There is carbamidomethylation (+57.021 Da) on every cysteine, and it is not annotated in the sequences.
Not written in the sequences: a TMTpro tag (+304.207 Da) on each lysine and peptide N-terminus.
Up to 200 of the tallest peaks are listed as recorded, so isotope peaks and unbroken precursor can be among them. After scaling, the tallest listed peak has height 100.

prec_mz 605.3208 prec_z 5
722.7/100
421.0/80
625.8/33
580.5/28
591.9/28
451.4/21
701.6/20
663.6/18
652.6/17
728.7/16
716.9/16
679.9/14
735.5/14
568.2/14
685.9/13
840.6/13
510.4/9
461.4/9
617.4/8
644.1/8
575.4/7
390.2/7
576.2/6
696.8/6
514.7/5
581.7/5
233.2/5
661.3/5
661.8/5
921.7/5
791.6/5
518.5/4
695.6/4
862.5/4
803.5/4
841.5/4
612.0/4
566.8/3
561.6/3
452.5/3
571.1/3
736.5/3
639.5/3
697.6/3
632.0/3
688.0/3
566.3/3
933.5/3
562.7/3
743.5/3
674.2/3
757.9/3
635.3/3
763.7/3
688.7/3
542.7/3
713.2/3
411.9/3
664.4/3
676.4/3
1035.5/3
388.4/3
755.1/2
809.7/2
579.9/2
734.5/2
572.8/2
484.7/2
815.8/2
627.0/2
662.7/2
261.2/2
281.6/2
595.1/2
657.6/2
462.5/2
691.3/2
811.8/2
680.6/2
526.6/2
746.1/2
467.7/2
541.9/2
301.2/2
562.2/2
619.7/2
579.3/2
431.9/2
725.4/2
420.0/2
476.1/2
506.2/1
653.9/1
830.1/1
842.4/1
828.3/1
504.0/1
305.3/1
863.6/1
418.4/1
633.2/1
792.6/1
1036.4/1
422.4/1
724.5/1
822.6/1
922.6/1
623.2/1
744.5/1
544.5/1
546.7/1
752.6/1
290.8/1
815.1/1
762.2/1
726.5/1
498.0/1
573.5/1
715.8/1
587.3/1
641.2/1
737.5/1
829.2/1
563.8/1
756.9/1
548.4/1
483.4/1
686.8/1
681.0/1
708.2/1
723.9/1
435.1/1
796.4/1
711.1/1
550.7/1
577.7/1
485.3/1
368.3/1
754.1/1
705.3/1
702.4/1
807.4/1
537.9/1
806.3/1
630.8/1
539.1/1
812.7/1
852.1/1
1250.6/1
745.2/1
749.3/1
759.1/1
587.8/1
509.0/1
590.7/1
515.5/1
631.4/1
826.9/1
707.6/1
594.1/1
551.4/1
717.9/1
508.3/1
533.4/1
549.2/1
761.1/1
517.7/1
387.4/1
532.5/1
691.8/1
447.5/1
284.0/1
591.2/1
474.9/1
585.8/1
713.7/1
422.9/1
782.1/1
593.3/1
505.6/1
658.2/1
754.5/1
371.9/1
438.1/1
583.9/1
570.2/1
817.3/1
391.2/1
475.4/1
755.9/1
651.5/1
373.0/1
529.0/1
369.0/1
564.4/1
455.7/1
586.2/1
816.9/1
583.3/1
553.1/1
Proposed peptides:
- LGEMWNNTAADDKQPYEK [firm]
Modifications: only the fixed ones
Molecular formula: C115[13C]21H211N27[15N]6O41S
Monoisotopic mass: 3021.5688 Da
Precursor error: -0.4 ppm
Share of listed intensity explained: 38%
Taxon: Mus musculus
Precursor neutral mass: 3021.568 Da
Fragment annotation: 451.4 = y1 +K | 580.5 = y2 +E | 743.5 = y3 +Y | 840.6 = y4 +P | 421.0 = y4^2+ | 568.2 = y9^3+ | 591.9 = y10^3+ +A | 625.8 = y11^3+ +T | 663.6 = y12^3+ +N | 735.5 = b4 | 921.7 = b5 +W | 461.4 = b5^2+ | 1035.5 = b6 +N | 652.6 = b9-H2O^2+ | 452.5 = y1 isotope | 736.5 = b4 isotope | 744.5 = y3 isotope | 841.5 = y4 isotope | 922.6 = b5 isotope | 1036.4 = b6 isotope

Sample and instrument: Organism: Mus musculus. Experimental condition: material: retina; mixed conditions: nine mouse strains at 4, 12 and 18 months, both sexes, plus pooled carrier channel. For digestion, trypsin was used. MS instrument: Orbitrap Eclipse | fragmentation: CID. Expect fragment mass errors of up to 0.5 m/z.